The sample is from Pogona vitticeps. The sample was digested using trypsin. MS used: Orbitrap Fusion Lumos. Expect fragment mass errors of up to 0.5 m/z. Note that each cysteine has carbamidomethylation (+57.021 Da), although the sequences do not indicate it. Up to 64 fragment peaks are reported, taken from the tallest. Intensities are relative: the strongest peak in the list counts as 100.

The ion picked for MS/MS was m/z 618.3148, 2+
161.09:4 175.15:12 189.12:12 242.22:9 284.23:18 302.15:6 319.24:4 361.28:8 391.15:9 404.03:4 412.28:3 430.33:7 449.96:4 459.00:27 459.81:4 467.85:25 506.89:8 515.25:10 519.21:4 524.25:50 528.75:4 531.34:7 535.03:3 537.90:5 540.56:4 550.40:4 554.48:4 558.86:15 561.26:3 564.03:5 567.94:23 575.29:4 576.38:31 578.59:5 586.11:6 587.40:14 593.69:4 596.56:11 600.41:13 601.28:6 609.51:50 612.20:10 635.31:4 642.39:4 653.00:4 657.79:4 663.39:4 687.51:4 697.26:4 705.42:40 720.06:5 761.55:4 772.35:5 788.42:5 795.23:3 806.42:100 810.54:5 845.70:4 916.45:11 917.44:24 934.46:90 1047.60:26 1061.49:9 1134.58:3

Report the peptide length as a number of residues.
11 residues long.

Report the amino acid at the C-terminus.
Residue: arginine (R).

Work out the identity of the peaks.
175.15 = y1, 391.15 = y3, 519.21 = y4, 576.38 = y5, 705.42 = y6, 806.42 = y7, 934.46 = y8, 467.85 = y8 2+, 1047.60 = y9, 524.25 = y9 2+, 1134.58 = y10, 567.94 = y10 2+, 189.12 = b2, 302.15 = b3, 430.33 = b4, 531.34 = b5, 1061.49 = b10, 788.42 = y7-H2O, 916.45 = y8-H2O, 917.44 = y8-NH3, 459.00 = y8-H2O 2+, 558.86 = y10-H2O 2+, 284.23 = b3-H2O, 412.28 = b4-H2O, 642.39 = b6-H2O, 161.09 = a2, 609.51 = prec-H2O 2+

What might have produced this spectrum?
1) TSIQTEGKTDR [0.99]

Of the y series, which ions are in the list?
y1, y3, y4, y5, y6, y7, y8, y9 and y10.

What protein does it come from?
Catenin alpha-3 isoform X1 (CTNNA3, A0ABM5G0V6), residues 650 to 660.

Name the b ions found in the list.
b2, b3, b4, b5 and b10.

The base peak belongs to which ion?
The identity of the m/z 806.42 peak is y7: the last 7 residues (TEGKTDR), charge 1+.